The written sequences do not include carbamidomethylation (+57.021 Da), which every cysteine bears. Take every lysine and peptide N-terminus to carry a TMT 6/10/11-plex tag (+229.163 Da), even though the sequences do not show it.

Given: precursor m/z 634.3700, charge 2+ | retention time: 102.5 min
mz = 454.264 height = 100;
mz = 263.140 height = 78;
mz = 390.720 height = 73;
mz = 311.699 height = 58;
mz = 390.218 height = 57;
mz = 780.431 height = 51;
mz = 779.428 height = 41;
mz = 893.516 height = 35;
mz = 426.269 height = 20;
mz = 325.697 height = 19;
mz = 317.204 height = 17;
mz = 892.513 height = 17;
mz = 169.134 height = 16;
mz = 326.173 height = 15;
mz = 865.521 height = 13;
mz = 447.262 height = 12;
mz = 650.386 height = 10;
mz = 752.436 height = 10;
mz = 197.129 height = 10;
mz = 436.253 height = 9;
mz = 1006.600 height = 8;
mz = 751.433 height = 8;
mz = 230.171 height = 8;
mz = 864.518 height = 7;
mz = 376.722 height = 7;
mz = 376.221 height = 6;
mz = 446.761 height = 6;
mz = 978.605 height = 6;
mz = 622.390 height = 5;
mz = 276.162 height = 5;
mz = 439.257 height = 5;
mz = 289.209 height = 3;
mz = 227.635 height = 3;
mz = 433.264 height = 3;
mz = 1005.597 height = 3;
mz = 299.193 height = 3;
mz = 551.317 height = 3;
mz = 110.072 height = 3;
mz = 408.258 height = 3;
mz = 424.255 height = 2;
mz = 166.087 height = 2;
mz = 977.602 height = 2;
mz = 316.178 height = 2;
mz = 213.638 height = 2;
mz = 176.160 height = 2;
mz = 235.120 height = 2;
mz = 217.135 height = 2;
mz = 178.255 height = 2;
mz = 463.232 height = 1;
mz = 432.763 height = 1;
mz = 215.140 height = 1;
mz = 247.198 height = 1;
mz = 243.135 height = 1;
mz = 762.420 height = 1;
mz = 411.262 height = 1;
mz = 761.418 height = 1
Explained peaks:
110.072 imm(H)
166.087 y1
169.134 int(PV-CO)
197.129 int(PV)
215.140 int(EL-CO)
230.171 cleaved tag
235.120 int(HP)
243.135 int(EL)
263.140 y2
289.209 a1
317.204 b1
325.697 b4(2+)
326.173 int(PVE)
376.221 y3
390.218 b5(2+)
426.269 a2
436.253 b2-H2O
439.257 int(PVEL)
446.761 b6(2+)
454.264 b2
463.232 int(HPVE)
551.317 b3
622.390 a4
650.386 b4
751.433 a5
761.418 b5-H2O
779.428 b5
864.518 a6
892.513 b6
977.602 a7
1005.597 b7
Top hit: SHPVELIPF - 99%
Monoisotopic mass: 1266.7175 Da
Precursor mass error: +6.3 ppm
Intensity explained: 61%
Bond coverage: 8 of 8
Protein's organism: Desulfitobacterium hafniense
Specificity: one end was not made by the enzyme

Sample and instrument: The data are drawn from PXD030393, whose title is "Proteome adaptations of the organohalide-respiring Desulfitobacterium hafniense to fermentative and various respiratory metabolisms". The sample analysed here came from Desulfitobacterium hafniense DCB-2. The digest was prepared with trypsin. Spectra from Orbitrap Fusion Lumos, fragmentation method HCD.